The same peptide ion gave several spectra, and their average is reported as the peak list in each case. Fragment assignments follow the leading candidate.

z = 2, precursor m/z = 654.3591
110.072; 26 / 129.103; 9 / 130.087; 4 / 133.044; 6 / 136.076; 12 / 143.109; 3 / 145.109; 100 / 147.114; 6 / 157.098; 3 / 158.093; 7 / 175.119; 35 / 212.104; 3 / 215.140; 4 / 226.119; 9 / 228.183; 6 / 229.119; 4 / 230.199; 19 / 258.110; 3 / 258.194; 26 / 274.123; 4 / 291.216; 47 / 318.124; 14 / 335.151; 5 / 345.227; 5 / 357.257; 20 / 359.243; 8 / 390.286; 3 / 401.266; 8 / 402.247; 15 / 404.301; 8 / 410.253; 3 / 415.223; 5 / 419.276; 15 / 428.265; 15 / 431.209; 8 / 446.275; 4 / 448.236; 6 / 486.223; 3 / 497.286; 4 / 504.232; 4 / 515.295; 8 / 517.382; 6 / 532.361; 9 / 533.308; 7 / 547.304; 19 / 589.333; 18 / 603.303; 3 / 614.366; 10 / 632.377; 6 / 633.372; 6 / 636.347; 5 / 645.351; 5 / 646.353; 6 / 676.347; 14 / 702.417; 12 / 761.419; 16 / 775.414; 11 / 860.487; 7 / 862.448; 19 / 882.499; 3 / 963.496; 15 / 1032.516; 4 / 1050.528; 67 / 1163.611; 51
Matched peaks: 175.12 -> y1 +R, 335.15 -> y2 +C[Carbamidomethyl], 448.24 -> y3 +L, 547.30 -> y4 +V, 676.35 -> y5 +E, 775.41 -> y6 +V, 862.45 -> y7 +S, 963.50 -> y8 +T, 1050.53 -> y9 +S, 258.19 -> b1 +[iTRAQ4plex]-I, 345.23 -> b2 +S, 446.28 -> b3 +T, 533.31 -> b4 +S, 632.38 -> b5 +V, 761.42 -> b6 +E, 860.49 -> b7 +V, 158.09 -> y1-NH3, 318.12 -> y2-NH3, 431.21 -> y3-NH3, 1032.52 -> y9-H2O, 428.27 -> b3-H2O, 515.30 -> b4-H2O, 614.37 -> b5-H2O, 230.20 -> a1, 645.35 -> prec-H2O++, 229.12 -> VE internal, 274.12 -> LC[Carbamidomethyl] internal, 415.22 -> SVEV internal, 133.04 -> imm C(cam), 145.11 -> intact tag
Candidate peptides:
- [iTRAQ4plex]-ISTSVEVLC[Carbamidomethyl]R, 99%
Mods: an iTRAQ 4-plex tag on the N-terminus and carbamidomethylation on C9
Elemental formula: C52[13C]3H98N15[15N]O18S
Calculated mass: 1306.7037 Da
Cleavages seen: 9 of 9
Taxon: Plasmodium falciparum
Order not fixed by the main ion series: none

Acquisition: Sample organism: Plasmodium falciparum. These are HCD spectra.